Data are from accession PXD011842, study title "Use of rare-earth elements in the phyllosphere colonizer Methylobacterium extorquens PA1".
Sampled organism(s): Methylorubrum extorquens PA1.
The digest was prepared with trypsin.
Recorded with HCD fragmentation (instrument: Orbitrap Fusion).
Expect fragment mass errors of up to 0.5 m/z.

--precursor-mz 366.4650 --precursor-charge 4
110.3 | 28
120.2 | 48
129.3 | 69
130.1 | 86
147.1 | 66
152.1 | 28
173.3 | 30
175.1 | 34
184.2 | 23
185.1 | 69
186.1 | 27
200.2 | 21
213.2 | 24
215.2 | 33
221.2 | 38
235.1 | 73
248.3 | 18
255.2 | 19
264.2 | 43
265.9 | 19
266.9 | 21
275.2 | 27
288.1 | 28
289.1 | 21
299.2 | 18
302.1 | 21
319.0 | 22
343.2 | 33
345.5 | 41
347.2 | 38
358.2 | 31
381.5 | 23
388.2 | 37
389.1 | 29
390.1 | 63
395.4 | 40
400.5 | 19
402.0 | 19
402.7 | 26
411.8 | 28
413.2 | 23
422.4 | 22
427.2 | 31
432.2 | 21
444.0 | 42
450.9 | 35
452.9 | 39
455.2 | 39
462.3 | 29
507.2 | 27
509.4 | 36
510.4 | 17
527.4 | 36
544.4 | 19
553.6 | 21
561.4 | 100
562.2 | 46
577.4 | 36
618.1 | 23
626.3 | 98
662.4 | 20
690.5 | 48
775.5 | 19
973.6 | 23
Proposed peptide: VLEGRPHIVDSIK
Posterior probability: 99%
Modified residues: none; Chemical formula: C65H111N19O19; Monoisotopic mass: 1461.8304 Da; Mass error: +0.4 ppm; Intensity explained: 27%; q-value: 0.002; Measured neutral mass: 1461.831 Da
Peak assignments: {"561.4": "y(5) or y(10)²⁺", "626.3": "y(11)²⁺", "185.1": "a(2)", "147.1": "y(1)", "264.2": "b(7)³⁺", "395.4": "b(7)²⁺", "455.2": "y(8)²⁺ or y(12)³⁺", "347.2": "y(3)", "462.3": "y(4)", "110.3": "imm(H)", "213.2": "b(2)", "402.0": "b(11)³⁺", "544.4": "y(5)-NH3"}